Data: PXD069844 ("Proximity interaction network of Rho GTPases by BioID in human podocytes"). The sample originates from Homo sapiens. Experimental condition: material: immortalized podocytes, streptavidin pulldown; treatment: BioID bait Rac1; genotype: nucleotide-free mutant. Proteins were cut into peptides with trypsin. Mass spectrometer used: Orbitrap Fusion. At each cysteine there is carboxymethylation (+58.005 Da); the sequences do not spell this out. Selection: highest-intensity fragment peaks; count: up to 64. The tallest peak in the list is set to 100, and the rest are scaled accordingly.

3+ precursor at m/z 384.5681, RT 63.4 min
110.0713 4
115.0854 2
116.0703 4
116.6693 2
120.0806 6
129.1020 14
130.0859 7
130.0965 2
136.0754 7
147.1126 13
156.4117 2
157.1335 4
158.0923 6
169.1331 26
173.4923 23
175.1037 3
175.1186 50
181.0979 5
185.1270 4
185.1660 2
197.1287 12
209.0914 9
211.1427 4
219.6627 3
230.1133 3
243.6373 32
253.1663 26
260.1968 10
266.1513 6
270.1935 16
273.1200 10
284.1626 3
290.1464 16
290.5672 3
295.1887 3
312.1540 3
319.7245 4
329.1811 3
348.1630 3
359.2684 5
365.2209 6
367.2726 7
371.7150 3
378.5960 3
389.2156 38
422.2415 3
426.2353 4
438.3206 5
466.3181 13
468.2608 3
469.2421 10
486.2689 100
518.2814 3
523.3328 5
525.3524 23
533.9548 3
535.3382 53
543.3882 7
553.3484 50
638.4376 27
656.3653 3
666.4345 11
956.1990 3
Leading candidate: IRPVSLPVDR
Confidence in the match: confident
Also possible: none
Chemical formula: C51H90N16O14
Calculated monoisotopic mass: 1150.6822 Da
Mass error: +0.2 ppm
Intensity explained: 73%
Bonds covered: 7 of 9
From protein: Rho GTPase-activating protein 29 (ARHGAP29, Q52LW3)
Protein's organism: Homo sapiens
Peak assignments: 158.09 [y1-NH3], 169.13 [internal PV-CO], 175.12 [y1], 197.13 [internal PV], 211.14 [internal LP], 243.64 [y4++], 253.17 [b2-NH3], 266.15 [internal PVS-H2O], 270.19 [b2], 273.12 [y2-NH3], 284.16 [internal PVS], 290.15 [y2], 312.15 [internal PVD], 389.22 [y3], 438.32 [a4], 466.32 [b4], 468.26 [y4-H2O], 469.24 [y4-NH3], 486.27 [y4], 525.35 [a5], 535.34 [b5-H2O], 553.35 [b5], 638.44 [a6], 666.43 [b6]